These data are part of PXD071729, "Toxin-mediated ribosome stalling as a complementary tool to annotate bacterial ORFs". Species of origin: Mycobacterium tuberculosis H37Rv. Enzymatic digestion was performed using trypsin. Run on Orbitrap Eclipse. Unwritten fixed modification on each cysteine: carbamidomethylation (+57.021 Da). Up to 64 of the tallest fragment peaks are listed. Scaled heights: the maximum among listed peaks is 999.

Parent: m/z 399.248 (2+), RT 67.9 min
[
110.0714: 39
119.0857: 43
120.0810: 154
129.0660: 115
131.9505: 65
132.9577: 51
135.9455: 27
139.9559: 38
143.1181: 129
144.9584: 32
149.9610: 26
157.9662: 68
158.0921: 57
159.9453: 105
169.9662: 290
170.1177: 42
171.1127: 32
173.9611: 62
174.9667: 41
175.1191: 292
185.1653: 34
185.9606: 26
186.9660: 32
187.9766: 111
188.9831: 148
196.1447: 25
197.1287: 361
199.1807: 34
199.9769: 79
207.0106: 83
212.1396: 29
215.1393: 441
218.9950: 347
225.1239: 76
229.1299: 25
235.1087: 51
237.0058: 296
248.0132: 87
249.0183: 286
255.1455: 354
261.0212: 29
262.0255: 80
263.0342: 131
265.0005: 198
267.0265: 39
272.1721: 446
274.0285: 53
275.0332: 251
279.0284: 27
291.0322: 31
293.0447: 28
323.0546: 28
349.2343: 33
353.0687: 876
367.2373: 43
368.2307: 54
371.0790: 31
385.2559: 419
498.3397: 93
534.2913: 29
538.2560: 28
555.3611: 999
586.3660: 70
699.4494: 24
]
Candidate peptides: {"EIGLLPR": 0.80, "EIGILPR": 0.20}
Measured neutral mass: 796.481 Da
Annotated peaks for the leading candidate: y1+ (175.1191), y2+ (272.1721), y3+ (385.2559), y4+ (498.3397), y5+ (555.3611), y1-NH3+ (158.0921), y2-NH3+ (255.1455), y3-NH3+ (368.2307), b2-H2O+ (225.1239), a2+ (215.1393)